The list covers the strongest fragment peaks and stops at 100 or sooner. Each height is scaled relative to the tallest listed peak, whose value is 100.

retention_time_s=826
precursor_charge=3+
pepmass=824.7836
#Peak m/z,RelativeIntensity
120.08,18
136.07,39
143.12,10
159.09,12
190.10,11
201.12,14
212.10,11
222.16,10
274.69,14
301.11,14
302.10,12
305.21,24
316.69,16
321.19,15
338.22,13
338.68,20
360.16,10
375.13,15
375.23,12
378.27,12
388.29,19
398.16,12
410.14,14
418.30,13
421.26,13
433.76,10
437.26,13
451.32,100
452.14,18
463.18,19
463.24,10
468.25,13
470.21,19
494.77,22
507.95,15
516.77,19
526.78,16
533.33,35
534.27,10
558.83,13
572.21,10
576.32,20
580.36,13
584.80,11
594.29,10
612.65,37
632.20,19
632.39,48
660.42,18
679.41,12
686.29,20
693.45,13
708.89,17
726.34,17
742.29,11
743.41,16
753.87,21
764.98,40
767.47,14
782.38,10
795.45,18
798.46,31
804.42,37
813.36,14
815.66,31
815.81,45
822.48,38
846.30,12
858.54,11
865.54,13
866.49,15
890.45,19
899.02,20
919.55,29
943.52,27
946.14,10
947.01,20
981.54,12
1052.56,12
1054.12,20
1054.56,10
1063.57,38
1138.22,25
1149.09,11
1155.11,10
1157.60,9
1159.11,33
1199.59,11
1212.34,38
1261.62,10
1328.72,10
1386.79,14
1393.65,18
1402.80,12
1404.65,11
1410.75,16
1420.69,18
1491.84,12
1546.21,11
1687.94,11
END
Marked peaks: y1 at 451.32; b3 at 632.39; Imm-Y at 136.07; y4 at 822.48; b2 at 533.33; whole tag at 305.21; b4 at 795.45; b5 at 866.49; a4 at 767.47; y3-H2O 2+ at 338.22; y3 at 693.45; y9-H2O at 1402.80; b7 at 1052.56; y10 at 1491.84
Candidate peptides:
1. (tmtpro)-VEVYADADEILQEEIK(tmtpro) (confidence 98%)
Modifications: a TMTpro tag on the N-terminus and a TMTpro tag on K16 | Chemical formula: C98[13C]14H180N20[15N]4O37 | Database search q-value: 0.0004 | From protein: E3 ubiquitin-protein ligase BRE1B (RNF40, O75150) | Location: 925-940 | Species: Homo sapiens | Residues the ladder does not order: V1-E2, D8-Q12, E14-I15

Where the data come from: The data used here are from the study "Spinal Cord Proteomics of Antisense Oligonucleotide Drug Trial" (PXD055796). The sample is from Homo sapiens. Sample details: run type: fraction series; material: spinal cord tissue; extract: high-pH reversed-phase peptide fraction; fraction: 49. Protein digestion was performed with trypsin. Data were collected with HCD fragmentation on Orbitrap Astral.